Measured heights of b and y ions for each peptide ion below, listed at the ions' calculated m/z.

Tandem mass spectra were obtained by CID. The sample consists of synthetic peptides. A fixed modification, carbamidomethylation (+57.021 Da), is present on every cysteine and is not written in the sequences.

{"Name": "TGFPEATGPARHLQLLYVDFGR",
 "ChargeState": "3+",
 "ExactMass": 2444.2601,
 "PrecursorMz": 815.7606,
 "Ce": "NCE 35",
 "msms": [[306.145, 2, "b3"], [379.209, 20, "y3"], [494.236, 4, "y4"], [532.240, 2, "b5"], [593.304, 7, "y5"], [603.277, 4, "b6"], [611.802, 6, "b12 2+"], [668.344, 13, "b13 2+"], [704.325, 4, "b7"], [732.373, 20, "b14 2+"], [756.367, 26, "y6"], [758.923, 9, "y12 2+"], [761.346, 4, "b8"], [788.915, 20, "b15 2+"], [794.441, 11, "y13 2+"], [842.968, 11, "y14 2+"], [845.457, 26, "b16 2+"], [869.452, 11, "y7"], [871.478, 33, "y15 2+"], [922.002, 30, "y16 2+"], [926.989, 11, "b17 2+"], [929.436, 4, "b10"], [957.521, 24, "y17 2+"], [976.523, 7, "b18 2+"], [982.536, 9, "y8"], [1022.042, 15, "y18 2+"], [1034.036, 39, "b19 2+"], [1070.568, 100, "y19 2+"], [1085.537, 2, "b11"], [1110.594, 11, "y9"], [1136.081, 4, "b21 2+"], [1144.103, 4, "y20 2+"], [1222.596, 2, "b12"], [1223.678, 4, "y10"]]}

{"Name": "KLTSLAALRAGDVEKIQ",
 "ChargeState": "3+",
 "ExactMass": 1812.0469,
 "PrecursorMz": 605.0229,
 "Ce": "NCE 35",
 "msms": [[194.631, 3, "y3 2+"], [215.637, 2, "b4 2+"], [242.186, 3, "b2"], [260.160, 4, "y2"], [343.234, 3, "b3"], [388.255, 3, "y3"], [477.808, 8, "b9 2+"], [508.280, 3, "y9 2+"], [513.327, 5, "b10 2+"], [517.298, 5, "y4"], [541.838, 5, "b11 2+"], [543.350, 7, "b5"], [564.822, 7, "y10 2+"], [599.351, 3, "b12 2+"], [614.387, 4, "b6"], [616.366, 5, "y5"], [635.859, 10, "y12 2+"], [648.885, 9, "b13 2+"], [685.424, 10, "b7"], [692.401, 5, "y13 2+"], [713.407, 40, "b14 2+"], [731.393, 2, "y6"], [735.917, 7, "y14 2+"], [777.454, 67, "b15 2+"], [786.441, 62, "y15 2+"], [788.415, 2, "y7"], [798.508, 27, "b8"], [833.996, 100, "b16 2+"], [842.983, 70, "y16 2+"], [859.452, 2, "y8"], [954.609, 2, "b9"], [1197.695, 1, "b12"]]}

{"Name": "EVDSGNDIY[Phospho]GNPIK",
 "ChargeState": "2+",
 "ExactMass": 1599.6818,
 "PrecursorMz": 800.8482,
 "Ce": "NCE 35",
 "msms": [[260.197, 2, "y2"], [344.145, 2, "b3"], [357.250, 33, "y3"], [431.177, 2, "b4"], [442.717, 4, "y7 2+"], [471.293, 7, "y4"], [488.199, 5, "b5"], [500.231, 3, "y8 2+"], [528.314, 43, "y5"], [557.252, 7, "y9 2+"], [585.763, 9, "y10 2+"], [602.242, 10, "b6"], [629.279, 23, "y11 2+"], [686.793, 66, "y12 2+"], [717.269, 9, "b7"], [736.327, 68, "y13 2+"], [771.344, 100, "y6"], [830.353, 9, "b8"], [884.428, 35, "y7"], [999.455, 40, "y8"], [1073.382, 7, "b9"], [1113.498, 21, "y9"], [1130.404, 2, "b10"], [1170.519, 24, "y10"], [1244.447, 14, "b11"], [1257.551, 23, "y11"], [1341.500, 3, "b12"], [1372.578, 10, "y12"], [1454.583, 10, "b13"]]}

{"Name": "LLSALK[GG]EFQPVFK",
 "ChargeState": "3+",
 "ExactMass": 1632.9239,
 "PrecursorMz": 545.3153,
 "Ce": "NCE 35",
 "msms": [[227.175, 12, "b2"], [294.181, 3, "y2"], [314.207, 2, "b3"], [383.218, 4, "y6 2+"], [385.245, 2, "b4"], [435.258, 1, "b7 2+"], [447.740, 2, "y7 2+"], [490.302, 21, "y4"], [498.329, 4, "b5"], [508.792, 3, "b8 2+"], [568.809, 9, "y8 2+"], [572.822, 5, "b9 2+"], [618.361, 5, "y5"], [625.351, 9, "y9 2+"], [660.869, 4, "y10 2+"], [670.882, 1, "b11 2+"], [704.385, 100, "y11 2+"], [740.466, 9, "b6"], [744.417, 2, "b12 2+"], [760.927, 10, "y12 2+"], [765.429, 5, "y6"], [869.509, 1, "b7"], [894.472, 2, "y7"]]}

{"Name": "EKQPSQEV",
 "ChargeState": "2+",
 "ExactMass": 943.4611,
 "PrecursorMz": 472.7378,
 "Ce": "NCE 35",
 "msms": [[247.129, 18, "y2"], [258.145, 5, "b2"], [285.648, 4, "b5 2+"], [349.677, 13, "b6 2+"], [375.187, 18, "y3"], [386.203, 13, "b3"], [408.217, 10, "y7 2+"], [414.198, 44, "b7 2+"], [462.219, 9, "y4"], [559.272, 100, "y5"], [570.288, 4, "b5"], [687.331, 40, "y6"], [698.347, 13, "b6"], [815.426, 21, "y7"], [827.389, 10, "b7"]]}

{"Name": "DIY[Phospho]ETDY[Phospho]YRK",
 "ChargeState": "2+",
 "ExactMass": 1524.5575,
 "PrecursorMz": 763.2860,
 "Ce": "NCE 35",
 "msms": [[229.118, 2, "b2"], [303.214, 4, "y2"], [412.671, 3, "y5 2+"], [463.194, 5, "y6 2+"], [466.277, 18, "y3"], [472.148, 29, "b3"], [527.716, 2, "y7 2+"], [601.191, 16, "b4"], [649.231, 100, "y8 2+"], [690.233, 3, "b9 2+"], [702.238, 12, "b5"], [705.773, 44, "y9 2+"], [709.307, 47, "y4"], [817.265, 8, "b6"], [824.334, 23, "y5"], [925.382, 44, "y6"], [1054.424, 21, "y7"], [1060.295, 5, "b7"], [1297.454, 13, "y8"], [1379.459, 6, "b9"]]}

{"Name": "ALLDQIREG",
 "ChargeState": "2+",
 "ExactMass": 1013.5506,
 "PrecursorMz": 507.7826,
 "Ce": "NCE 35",
 "msms": [[185.128, 38, "b2"], [205.082, 9, "y2"], [298.213, 22, "b3"], [301.666, 1, "y5 2+"], [361.183, 74, "y3"], [405.745, 9, "b7 2+"], [413.239, 19, "b4"], [415.722, 100, "y7 2+"], [470.267, 47, "b8 2+"], [472.264, 10, "y8 2+"], [474.267, 44, "y4"], [541.298, 21, "b5"], [602.326, 33, "y5"], [654.382, 38, "b6"], [717.353, 86, "y6"], [810.483, 41, "b7"], [830.437, 91, "y7"]]}

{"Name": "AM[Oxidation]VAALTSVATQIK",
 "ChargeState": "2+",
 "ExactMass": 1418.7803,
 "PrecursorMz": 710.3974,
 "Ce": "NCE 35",
 "msms": [[219.080, 7, "b2"], [260.197, 7, "y2"], [318.148, 15, "b3"], [388.255, 11, "y3"], [389.185, 17, "b4"], [460.222, 21, "b5"], [489.303, 75, "y4"], [560.340, 52, "y5"], [573.307, 41, "b6"], [601.361, 3, "y12 2+"], [659.409, 31, "y6"], [674.354, 29, "b7"], [746.441, 65, "y7"], [761.386, 14, "b8"], [847.488, 100, "y8"], [860.455, 16, "b9"], [931.492, 32, "b10"], [960.572, 65, "y9"], [1031.609, 50, "y10"], [1032.539, 32, "b11"], [1102.647, 39, "y11"], [1160.598, 10, "b12"], [1201.715, 25, "y12"], [1273.682, 23, "b13"]]}

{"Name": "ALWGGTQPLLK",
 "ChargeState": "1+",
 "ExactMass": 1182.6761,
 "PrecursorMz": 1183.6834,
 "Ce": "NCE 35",
 "msms": [[371.208, 1, "b3"], [373.281, 2, "y3"], [428.229, 5, "b4"], [470.334, 100, "y4"], [485.251, 4, "b5"], [586.298, 6, "b6"], [598.392, 5, "y5"], [699.440, 6, "y6"], [714.357, 21, "b7"], [756.461, 13, "y7"], [811.410, 5, "b8"], [813.483, 46, "y8"], [924.494, 24, "b9"], [999.562, 50, "y9"], [1037.578, 40, "b10"], [1112.646, 3, "y10"]]}

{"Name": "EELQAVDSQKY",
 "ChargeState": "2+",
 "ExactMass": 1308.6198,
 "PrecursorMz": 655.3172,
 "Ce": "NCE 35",
 "msms": [[259.092, 8, "b2"], [310.176, 14, "y2"], [372.177, 6, "b3"], [438.235, 4, "y3"], [469.733, 4, "y8 2+"], [500.235, 6, "b4"], [525.267, 31, "y4"], [526.275, 23, "y9 2+"], [564.780, 2, "b10 2+"], [571.272, 11, "b5"], [640.294, 100, "y5"], [670.341, 34, "b6"], [739.362, 40, "y6"], [785.368, 11, "b7"], [810.399, 67, "y7"], [872.400, 2, "b8"], [938.458, 17, "y8"], [1000.458, 12, "b9"], [1051.542, 16, "y9"], [1128.553, 6, "b10"]]}

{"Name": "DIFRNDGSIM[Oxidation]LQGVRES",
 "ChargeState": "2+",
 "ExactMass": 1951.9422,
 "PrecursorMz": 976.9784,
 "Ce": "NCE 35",
 "msms": [[646.331, 10, "b5"], [761.358, 100, "b6"], [919.465, 70, "y16 2+"], [924.457, 30, "b16 2+"], [935.461, 20, "y8"], [1192.599, 60, "y11"]]}

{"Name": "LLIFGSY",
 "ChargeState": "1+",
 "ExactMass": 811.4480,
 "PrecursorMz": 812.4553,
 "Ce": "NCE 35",
 "msms": [[269.113, 12, "y2"], [326.135, 5, "y3"], [340.259, 22, "b3"], [473.203, 100, "y4"], [487.328, 30, "b4"], [544.349, 38, "b5"], [586.287, 75, "y5"], [631.381, 93, "b6"], [699.371, 4, "y6"]]}